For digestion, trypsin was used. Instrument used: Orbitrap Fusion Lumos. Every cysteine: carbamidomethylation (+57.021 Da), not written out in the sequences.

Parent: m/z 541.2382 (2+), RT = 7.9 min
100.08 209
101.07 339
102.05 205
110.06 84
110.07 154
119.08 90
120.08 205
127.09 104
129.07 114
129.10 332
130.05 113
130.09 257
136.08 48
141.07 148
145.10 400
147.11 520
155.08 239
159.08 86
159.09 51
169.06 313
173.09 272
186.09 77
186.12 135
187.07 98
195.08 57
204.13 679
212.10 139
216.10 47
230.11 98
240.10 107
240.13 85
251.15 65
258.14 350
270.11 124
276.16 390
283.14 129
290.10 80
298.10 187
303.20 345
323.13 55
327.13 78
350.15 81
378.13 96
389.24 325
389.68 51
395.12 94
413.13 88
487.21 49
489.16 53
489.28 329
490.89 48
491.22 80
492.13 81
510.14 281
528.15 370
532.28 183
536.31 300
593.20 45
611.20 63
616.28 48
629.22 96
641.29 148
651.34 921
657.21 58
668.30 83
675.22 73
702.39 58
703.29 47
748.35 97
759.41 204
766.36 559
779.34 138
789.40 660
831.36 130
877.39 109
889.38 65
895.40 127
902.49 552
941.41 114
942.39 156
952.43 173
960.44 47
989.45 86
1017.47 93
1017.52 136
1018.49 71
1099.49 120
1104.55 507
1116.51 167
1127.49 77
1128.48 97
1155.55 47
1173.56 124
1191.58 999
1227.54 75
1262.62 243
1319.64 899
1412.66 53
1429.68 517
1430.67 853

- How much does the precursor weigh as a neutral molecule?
  1080.462 Da, which is the difference m/z − 1.00728 multiplied by 2.

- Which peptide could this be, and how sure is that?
  EGEDDFLEK
P(correct): 99%

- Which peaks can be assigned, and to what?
  a1 (102.05), imm. F (120.08), y1-H2O (129.10), y1-NH3 (130.09), y1 (147.11), a2 (159.08), b2-H2O (169.06), b2 (187.07), y2-H2O (258.14), y2 (276.16), b3-H2O (298.10), internal-DDF (378.13), y3 (389.24), b4-H2O (413.13), y4 (536.31), y5 (651.34), y6-H2O (748.35), y6 (766.36), y7-H2O (877.39), y7 (895.40), y8 (952.43)

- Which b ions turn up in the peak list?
  b2.

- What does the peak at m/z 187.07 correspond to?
  m/z 187.07: b2, the first 2 residues (EG), charge 1+.

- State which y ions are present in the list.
  y1, y2, y3, y4, y5, y6, y7 and y8.

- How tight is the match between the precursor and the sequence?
  The error is +0.7 ppm, given a calculated m/z of 541.2378.